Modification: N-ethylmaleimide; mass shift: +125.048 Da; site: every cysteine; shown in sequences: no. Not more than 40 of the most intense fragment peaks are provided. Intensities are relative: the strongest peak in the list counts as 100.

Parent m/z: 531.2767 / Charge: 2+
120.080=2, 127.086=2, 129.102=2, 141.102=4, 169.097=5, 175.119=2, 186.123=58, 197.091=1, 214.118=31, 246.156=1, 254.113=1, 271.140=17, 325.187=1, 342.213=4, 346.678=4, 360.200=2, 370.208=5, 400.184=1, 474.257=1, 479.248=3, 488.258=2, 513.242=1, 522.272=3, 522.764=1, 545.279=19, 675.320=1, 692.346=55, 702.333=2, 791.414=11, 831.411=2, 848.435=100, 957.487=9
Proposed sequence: NVGVFGQNAR, probability 0.99
Modifications: none
Molecular formula: C45H72N16O14
Matched intensity: 92%
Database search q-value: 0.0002
Measured neutral mass: 1060.539 Da
Interpreted peaks:
120.080=2 = imm F, 127.086=2 = ?, 129.102=2 = ?, 141.102=4 = ?, 169.097=5 = ?, 175.119=2 = y1, 186.123=58 = a2, 197.091=1 = b2-17, 214.118=31 = b2, 246.156=1 = y2, 254.113=1 = b3-17, 271.140=17 = b3, 325.187=1 = ?, 342.213=4 = a4, 346.678=4 = y6^2, 360.200=2 = y3, 370.208=5 = b4, 400.184=1 = ?, 474.257=1 = y9^2, 479.248=3 = ?, 488.258=2 = y4, 513.242=1 = ?, 522.272=3 = precursor-18^2, 522.764=1 = precursor-17^2, 545.279=19 = y5, 675.320=1 = y6-17, 692.346=55 = y6, 702.333=2 = ?, 791.414=11 = y7, 831.411=2 = y8-17, 848.435=100 = y8, 957.487=9 = ?

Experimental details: Organisms in this study: Yarrowia lipolytica and Rhodotorula toruloides. Experimental condition: strain: IFO0880; material: cells; method: label-free data-dependent acquisition, Orbitrap Fusion Lumos. The digesting enzyme was trypsin. Ion dissociation was performed by HCD.